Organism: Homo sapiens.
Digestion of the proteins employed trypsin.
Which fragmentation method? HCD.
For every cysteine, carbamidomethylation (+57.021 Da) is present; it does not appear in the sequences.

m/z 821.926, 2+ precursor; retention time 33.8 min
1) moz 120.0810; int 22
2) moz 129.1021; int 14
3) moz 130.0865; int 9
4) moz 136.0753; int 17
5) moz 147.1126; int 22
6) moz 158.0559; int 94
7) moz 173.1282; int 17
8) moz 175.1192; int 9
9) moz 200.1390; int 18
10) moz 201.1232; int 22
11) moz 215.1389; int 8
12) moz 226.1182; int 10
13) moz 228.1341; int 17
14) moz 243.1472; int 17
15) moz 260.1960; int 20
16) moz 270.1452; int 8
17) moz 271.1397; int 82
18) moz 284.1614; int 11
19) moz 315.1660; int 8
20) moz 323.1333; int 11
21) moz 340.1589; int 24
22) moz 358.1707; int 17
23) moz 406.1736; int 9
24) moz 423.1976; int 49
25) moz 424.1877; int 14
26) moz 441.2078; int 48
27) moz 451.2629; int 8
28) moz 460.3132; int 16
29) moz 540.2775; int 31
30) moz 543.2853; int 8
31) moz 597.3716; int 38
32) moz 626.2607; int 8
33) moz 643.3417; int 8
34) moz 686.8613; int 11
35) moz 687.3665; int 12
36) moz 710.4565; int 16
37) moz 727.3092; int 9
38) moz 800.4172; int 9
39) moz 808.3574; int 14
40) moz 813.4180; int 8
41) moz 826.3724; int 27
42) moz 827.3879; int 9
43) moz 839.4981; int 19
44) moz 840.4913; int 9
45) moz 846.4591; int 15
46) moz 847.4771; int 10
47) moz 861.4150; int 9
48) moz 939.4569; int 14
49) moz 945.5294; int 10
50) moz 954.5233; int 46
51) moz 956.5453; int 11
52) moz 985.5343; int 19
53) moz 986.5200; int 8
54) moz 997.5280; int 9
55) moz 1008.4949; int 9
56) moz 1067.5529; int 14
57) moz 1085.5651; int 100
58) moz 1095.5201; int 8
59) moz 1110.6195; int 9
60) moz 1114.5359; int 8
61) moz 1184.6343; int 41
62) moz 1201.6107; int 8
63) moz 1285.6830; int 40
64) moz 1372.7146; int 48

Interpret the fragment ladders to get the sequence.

The neutral mass of the precursor (m/z 821.926, 2+) is 1641.837 Da.

We read the y series from the C-terminus, starting from water plus a proton (19.018):
y1 147.1126: +128.0948 = K
y2 260.1960: +113.0834 = L/I
y4 460.3132: +200.1172 = a gap that fits L/I + S, or T + V (order open)
y5 597.3716: +137.0584 = H
y6 710.4565: +113.0849 = L/I
y7 839.4981: +129.0416 = E
y8 954.5233: +115.0252 = D
y9 1085.5651: +131.0418 = M
y10 1184.6343: +99.0692 = V
y11 1285.6830: +101.0487 = T
y12 1372.7146: +87.0316 = S
End of the y ladder to MH+: 270.13 = a gap that fits N + R (order open)

b ions in order from the N-terminus, measured from a proton (1.007):
b1 158.0559: +157.0486 = N with the terminal +43.01
b2 271.1397: +113.0838 = L/I
b3 358.1707: +87.0310 = S

Together the steps give (+43.01)-NLSTVMDELH<gap 200.1172>LK, with each open stretch written as its mass. L = Leu or Ile.

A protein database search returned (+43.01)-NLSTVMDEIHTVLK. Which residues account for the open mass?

TV accounts for the 200.1172 gap (calc. 200.116).
Peptide mass: 1641.840 Da (calculated).

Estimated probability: 99%
Fragment annotation:
y(9): 1085.5651
b(1): 158.0559
b(2): 271.1397
b(4)-18: 441.2078
y(12): 1372.7146
y(8): 954.5233
y(10): 1184.6343
y(11): 1285.6830
y(5): 597.3716
b(5)-18: 540.2775
b(3)-18: 340.1589
y(1): 147.1126
LS internal: 201.1232
y(2): 260.1960
y(7): 839.4981
b(3): 358.1707
LS-28 internal: 173.1282
a(2): 243.1472
y(4): 460.3132
y(6): 710.4565
y(1)-18: 129.1021
y(9)-18: 1067.5529
y(12)^2 M+1: 687.3665
y(12)^2: 686.8613
y(1)-17: 130.0865
IHTV internal: 451.2629
y(11)^2: 643.3417
p-17^2: 813.4180
y(9)^2: 543.2853